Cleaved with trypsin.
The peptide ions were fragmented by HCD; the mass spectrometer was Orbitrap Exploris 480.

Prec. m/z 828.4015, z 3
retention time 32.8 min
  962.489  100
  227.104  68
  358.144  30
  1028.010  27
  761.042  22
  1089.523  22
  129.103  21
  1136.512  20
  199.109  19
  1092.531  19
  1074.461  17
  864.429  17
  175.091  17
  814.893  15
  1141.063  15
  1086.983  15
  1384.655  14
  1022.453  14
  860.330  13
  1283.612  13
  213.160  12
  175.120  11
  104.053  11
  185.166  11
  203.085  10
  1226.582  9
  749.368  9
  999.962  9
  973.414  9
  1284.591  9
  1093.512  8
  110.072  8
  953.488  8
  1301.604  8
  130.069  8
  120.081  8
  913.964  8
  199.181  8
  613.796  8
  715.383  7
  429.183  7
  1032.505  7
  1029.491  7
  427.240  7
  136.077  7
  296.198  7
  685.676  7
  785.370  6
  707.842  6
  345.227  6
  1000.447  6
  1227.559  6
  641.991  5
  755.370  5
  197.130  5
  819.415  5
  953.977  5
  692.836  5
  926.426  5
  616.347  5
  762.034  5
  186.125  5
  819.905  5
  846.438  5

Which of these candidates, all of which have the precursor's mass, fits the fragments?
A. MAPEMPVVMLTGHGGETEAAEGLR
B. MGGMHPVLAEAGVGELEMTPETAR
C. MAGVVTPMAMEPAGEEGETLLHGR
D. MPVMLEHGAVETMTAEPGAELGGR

A, MAPEMPVVMLTGHGGETEAAEGLR. The matched b and y ions number 21 for A, 1 for B, 3 for C and 1 for D.

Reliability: very high, 99%
Peaks accounted for: 104.053: immonium M; 110.072: immonium H; 175.091: a2; 175.120: y1; 197.130: internal PV; 199.109: internal PE-CO; 203.085: b2; 227.104: internal PE; 296.198: internal PVV; 345.227: y3; 358.144: internal PEM; 427.240: internal MPVV; 429.183: b4; 613.796: y12(2+); 616.347: y6; 692.836: y14(2+); 749.368: y15(2+); 761.042: y22(3+); 814.893: y16(2+); 846.438: y8; 864.429: y17(2+); 913.964: y18(2+); 953.488: y19-H2O(2+); 953.977: y19-NH3(2+); 962.489: y19(2+); 1028.010: y20(2+); 1032.505: y10; 1089.523: y11; 1092.531: y21(2+); 1141.063: y22(2+); 1226.582: y12; 1283.612: y13; 1384.655: y14